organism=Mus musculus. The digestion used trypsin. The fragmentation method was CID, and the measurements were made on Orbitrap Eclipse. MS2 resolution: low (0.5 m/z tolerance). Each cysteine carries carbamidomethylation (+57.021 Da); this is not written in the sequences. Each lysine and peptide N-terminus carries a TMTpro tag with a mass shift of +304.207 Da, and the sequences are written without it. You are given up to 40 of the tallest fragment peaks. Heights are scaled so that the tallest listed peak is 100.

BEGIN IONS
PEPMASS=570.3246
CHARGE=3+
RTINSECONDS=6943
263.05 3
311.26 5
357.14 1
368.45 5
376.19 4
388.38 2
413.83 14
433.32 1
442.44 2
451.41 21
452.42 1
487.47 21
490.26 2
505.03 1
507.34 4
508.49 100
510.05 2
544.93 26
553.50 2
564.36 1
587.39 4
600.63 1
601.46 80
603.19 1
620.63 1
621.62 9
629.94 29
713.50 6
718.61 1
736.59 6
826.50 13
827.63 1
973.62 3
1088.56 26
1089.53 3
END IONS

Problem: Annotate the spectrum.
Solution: y3^2 at 311.26 | b4^2 at 413.83 | y5^2 at 442.44 | y1 at 451.41 | y1 isotope at 452.42 | b5^2 at 487.47 | y2 at 508.49 | b6^2 at 544.93 | b2 at 553.50 | b7^2 at 601.46 | y3 at 621.62 | b8^2 at 629.94 | b3 at 713.50 | y4 at 736.59 | b4 at 826.50 | b4 isotope at 827.63 | b5 at 973.62 | b6 at 1088.56 | b6 isotope at 1089.53

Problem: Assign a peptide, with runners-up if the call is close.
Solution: TFCLFDIGK
Reliability: 99%
Runners-up: n/a